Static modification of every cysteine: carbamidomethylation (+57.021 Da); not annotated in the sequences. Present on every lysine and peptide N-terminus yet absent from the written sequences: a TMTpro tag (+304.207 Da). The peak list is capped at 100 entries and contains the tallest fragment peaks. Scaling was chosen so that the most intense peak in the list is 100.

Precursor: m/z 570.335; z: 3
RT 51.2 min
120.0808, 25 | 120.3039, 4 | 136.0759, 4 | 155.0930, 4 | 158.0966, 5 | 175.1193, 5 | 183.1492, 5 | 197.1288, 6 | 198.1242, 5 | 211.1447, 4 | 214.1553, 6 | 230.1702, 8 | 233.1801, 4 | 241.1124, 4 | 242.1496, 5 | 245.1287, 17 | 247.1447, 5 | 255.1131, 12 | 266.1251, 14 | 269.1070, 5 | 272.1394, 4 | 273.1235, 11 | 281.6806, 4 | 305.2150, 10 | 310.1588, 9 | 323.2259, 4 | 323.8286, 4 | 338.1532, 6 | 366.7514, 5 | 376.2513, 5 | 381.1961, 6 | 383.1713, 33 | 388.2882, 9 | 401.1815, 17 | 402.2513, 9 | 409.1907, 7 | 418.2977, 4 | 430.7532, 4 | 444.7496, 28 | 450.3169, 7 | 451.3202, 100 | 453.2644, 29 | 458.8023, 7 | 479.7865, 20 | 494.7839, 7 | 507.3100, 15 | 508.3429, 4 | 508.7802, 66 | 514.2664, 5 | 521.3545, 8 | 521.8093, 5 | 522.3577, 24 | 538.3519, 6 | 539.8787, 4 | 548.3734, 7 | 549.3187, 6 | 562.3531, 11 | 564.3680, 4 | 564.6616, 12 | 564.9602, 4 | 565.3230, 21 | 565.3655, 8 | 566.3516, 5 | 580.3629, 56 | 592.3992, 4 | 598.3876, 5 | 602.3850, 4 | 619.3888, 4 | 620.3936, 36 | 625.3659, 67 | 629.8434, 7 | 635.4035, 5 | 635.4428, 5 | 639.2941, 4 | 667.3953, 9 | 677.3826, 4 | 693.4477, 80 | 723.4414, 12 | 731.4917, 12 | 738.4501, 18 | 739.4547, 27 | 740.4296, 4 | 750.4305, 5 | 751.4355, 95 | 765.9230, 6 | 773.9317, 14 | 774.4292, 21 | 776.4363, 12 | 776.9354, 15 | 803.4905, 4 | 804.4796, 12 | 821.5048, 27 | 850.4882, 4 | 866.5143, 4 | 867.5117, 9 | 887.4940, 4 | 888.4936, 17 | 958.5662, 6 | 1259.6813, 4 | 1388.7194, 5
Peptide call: TTLMHQLEK, 99%
Modified residues: only the fixed ones
Theoretical neutral mass: 1707.9839 Da
Explained intensity: 52%
Bond coverage: 7 of 8
From protein: Receptor-type tyrosine-protein phosphatase zeta (Ptprz1, B9EKR1)
Peptide ends: one end was not made by the enzyme
Order not shown by the fragments: T1-T2
Fragment matches:
internal-QL-CO 214.1553
internal-MH-CO 241.1124
internal-QL 242.1496
internal-HQ 266.1251
internal-MH 269.1070
y2-H2O++ 281.6806
cleaved tag 305.2150
y4-H2O++ 402.2513
b5++ 444.7496
y1 451.3202
y5++ 479.7865
b2 507.3100
b6++ 508.7802
y2-H2O 562.3531
parent-NH3+++ 564.6616
b7++ 565.3230
y2 580.3629
a3 592.3992
b3-H2O 602.3850
b3 620.3936
b8++ 629.8434
y3 693.4477
a4 723.4414
b4 751.4355
y4-H2O 803.4905
y4-NH3 804.4796
y4 821.5048
b5 888.4936
y5 958.5662

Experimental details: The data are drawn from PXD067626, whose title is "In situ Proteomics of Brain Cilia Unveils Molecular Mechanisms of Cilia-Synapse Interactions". Derived from Mus musculus. The sample: extract: streptavidin-enriched biotinylated proteins; fraction: fraction 8. Protein cleavage by trypsin. Precursor fragmentation: HCD.